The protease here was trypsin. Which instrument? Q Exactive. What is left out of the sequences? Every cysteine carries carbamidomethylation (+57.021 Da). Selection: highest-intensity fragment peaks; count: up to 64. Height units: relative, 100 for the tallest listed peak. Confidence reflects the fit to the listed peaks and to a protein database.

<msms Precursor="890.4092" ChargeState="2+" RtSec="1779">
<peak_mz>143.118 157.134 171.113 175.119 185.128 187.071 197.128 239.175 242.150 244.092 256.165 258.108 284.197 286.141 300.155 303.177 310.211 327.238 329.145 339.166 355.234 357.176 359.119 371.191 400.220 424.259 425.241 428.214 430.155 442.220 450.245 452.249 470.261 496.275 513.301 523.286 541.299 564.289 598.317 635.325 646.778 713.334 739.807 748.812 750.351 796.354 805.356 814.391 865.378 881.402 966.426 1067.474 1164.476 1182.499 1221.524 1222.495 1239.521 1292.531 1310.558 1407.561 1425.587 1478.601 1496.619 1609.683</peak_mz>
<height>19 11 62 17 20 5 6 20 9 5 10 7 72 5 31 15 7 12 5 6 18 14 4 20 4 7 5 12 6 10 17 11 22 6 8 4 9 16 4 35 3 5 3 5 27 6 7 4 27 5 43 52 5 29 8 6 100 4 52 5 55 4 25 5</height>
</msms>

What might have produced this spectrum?
VALADAGDTTDDANFQR
Estimated probability: 0.99
Alternative assignments: none found

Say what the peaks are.
1239.521: y(11), 284.197: b(3), 171.113: b(2), 1425.587: y(13), 1310.558: y(12), 1067.474: y(9), 966.426: y(8), 635.325: y(5), 300.155: internal LAD, 1182.499: y(10), 865.378: y(7), 750.351: y(6), 1496.619: y(14), 470.261: b(5), 371.191: internal ALAD, 185.128: internal AL, 143.118: a(2), 355.234: b(4), 450.245: y(3), 175.119: y(1), 564.289: y(4), 303.177: y(2), 327.238: a(4), 157.134: internal AL-CO, 452.249: b(5)-H2O, 256.165: internal ALA, 541.299: b(6), 513.301: a(6), 805.356: y(15)^2+, 258.108: internal ADA, 796.354: y(15)-H2O^2+, 1222.495: y(11)-NH3, 881.402: p-H2O^2+, 748.812: y(14)^2+, 187.071: internal AD, 244.092: internal DAG, 523.286: b(6)-H2O, 359.119: internal DAGD, 598.317: b(7), 814.391: b(9), 1478.601: y(14)-H2O, 739.807: y(14)-H2O^2+, 646.778: y(12)-H2O^2+

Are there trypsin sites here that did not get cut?
No missed sites.

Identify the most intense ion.
m/z 1239.521 corresponds to y(11), i.e. the last 11 residues (GDTTDDANFQR), charge 1+.

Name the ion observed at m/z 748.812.
The peak at m/z 748.812 is y(14)^2+: the last 14 residues (ADAGDTTDDANFQR), charge 2+.

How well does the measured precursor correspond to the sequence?
The m/z calculates to 890.4108, so the error is -1.8 ppm.